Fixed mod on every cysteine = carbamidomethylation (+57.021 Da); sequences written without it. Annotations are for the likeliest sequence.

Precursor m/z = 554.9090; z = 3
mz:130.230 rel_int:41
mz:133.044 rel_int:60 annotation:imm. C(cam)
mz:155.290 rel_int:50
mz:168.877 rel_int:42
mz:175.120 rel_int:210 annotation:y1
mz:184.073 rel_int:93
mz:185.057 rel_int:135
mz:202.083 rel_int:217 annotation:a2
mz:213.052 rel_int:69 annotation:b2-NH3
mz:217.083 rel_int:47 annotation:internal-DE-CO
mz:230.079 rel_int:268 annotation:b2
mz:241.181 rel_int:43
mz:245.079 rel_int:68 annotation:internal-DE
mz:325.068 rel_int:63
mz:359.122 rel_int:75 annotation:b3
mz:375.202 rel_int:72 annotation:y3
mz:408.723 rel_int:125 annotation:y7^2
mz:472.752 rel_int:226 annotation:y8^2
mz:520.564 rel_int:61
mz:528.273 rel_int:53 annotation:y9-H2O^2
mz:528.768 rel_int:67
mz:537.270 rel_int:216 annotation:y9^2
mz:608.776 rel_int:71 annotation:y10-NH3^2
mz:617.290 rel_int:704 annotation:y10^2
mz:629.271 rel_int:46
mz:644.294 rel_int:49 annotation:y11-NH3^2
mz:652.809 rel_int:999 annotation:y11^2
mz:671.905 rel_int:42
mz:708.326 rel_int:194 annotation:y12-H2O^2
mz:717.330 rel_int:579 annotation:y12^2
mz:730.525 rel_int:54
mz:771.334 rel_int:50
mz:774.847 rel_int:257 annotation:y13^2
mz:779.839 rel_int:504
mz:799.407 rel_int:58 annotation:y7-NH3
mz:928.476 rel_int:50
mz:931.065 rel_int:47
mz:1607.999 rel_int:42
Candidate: NDEACEQGVREAER (confidence 99%)
Molecular formula: C63H103N23O28S; Theoretical neutral mass: 1661.7064 Da; Share of listed intensity explained: 76%; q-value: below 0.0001; Neutral mass: 1661.705 Da; Order not shown by the fragments: G8-E11, A12-E13

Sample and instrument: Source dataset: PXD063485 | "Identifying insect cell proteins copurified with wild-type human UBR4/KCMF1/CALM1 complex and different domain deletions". Organism of origin: Trichoplusia ni. Cleaved with trypsin. Acquisition: HCD on Orbitrap Exploris 480.